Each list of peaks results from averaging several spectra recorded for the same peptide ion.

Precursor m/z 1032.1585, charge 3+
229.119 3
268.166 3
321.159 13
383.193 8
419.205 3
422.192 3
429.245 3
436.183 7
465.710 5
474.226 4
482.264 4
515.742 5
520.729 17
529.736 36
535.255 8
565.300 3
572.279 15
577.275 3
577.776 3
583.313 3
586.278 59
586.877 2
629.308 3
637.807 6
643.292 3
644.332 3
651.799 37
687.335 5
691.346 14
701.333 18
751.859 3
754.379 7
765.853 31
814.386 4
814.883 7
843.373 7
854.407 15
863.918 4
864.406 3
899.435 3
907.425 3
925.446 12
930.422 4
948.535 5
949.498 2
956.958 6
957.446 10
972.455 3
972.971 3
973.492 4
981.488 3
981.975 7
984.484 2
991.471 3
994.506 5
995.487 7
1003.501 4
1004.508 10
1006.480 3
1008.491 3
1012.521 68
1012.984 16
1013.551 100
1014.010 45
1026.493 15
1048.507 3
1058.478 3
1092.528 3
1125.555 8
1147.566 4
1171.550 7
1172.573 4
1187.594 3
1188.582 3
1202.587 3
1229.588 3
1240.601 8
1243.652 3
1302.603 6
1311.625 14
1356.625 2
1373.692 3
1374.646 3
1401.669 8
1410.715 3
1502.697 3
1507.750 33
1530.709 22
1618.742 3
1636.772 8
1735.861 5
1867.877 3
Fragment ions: internal PVA 268.166, internal PVAD 383.193, b3 419.205, b7²⁺ 422.192, b8²⁺ 465.710, internal PVADV 482.264, b9-H2O²⁺ 520.729, b9²⁺ 529.736, b10-H2O²⁺ 577.275, b10-NH3²⁺ 577.776, internal PVADVT 583.313, b10²⁺ 586.278, b11-NH3²⁺ 643.292, b11²⁺ 651.799, y5 691.346, b12²⁺ 701.333, b13²⁺ 765.853, b14²⁺ 814.386, b14²⁺+i 814.883, b7 843.373, b15²⁺ 863.918, b15²⁺+i 864.406, b16²⁺ 899.435, b8 930.422, b17²⁺ 956.958, b17²⁺+i 957.446, b18²⁺ 1006.480, parent-NH3³⁺ 1026.493, b19-NH3²⁺ 1048.507, b9 1058.478, b20²⁺ 1092.528, b10 1171.550, b10+i 1172.573, b22²⁺ 1202.587, b11 1302.603, b12 1401.669, a13 1502.697, b13 1530.709
First choice: RFDETGHSQIMVEPVADVTAYGVVDC(+57.02)K(+71.04) (confidence 98%)
Mods: carbamidomethylation on C26 and propionamide on K27
Formula: C133H208N36O45S2
Calculated mass: 3093.4536 Da
Explained intensity: 42%
Organism: Escherichia coli
Order not fixed by the main ion series: R1-D3, E4-H7, T19-A20, Y21-G22, V23-K27

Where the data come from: Biological source: Escherichia coli. Which fragmentation method? HCD.